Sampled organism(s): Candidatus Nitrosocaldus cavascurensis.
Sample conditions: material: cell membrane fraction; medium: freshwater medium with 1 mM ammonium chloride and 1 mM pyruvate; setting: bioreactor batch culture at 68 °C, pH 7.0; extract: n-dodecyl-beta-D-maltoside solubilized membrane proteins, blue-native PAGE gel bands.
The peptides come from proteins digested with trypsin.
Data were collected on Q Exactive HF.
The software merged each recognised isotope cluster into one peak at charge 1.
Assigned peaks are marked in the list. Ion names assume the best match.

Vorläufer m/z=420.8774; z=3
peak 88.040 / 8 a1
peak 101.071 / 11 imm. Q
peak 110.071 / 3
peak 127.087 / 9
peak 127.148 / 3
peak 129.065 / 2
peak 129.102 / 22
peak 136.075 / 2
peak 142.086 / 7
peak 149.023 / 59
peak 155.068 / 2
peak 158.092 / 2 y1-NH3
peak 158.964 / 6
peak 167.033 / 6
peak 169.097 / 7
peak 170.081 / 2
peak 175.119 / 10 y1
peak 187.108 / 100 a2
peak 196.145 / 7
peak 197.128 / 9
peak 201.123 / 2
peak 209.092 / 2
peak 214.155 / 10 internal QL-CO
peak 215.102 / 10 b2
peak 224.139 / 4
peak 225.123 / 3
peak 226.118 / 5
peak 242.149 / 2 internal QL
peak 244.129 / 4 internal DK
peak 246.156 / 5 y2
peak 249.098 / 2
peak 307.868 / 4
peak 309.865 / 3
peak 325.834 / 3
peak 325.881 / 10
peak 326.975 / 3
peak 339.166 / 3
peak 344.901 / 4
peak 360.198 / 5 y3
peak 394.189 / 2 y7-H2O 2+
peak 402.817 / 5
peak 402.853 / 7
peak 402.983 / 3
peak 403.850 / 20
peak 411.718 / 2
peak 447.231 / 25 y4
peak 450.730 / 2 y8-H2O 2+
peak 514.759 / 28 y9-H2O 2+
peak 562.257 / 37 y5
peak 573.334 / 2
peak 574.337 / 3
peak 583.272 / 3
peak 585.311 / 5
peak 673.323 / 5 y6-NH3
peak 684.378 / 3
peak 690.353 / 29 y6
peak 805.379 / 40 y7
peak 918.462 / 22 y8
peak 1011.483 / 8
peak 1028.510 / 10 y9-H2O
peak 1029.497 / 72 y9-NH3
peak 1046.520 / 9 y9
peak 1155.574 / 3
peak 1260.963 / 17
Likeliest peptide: DVQLDKDSNAR [0.99]
PTMs: none
Error: -0.2 ppm
Explained intensity: 62%
Bonds covered: 9 of 10
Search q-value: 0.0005
Protein's organism: Candidatus Nitrosocaldus
Order not shown by the fragments: D1-V2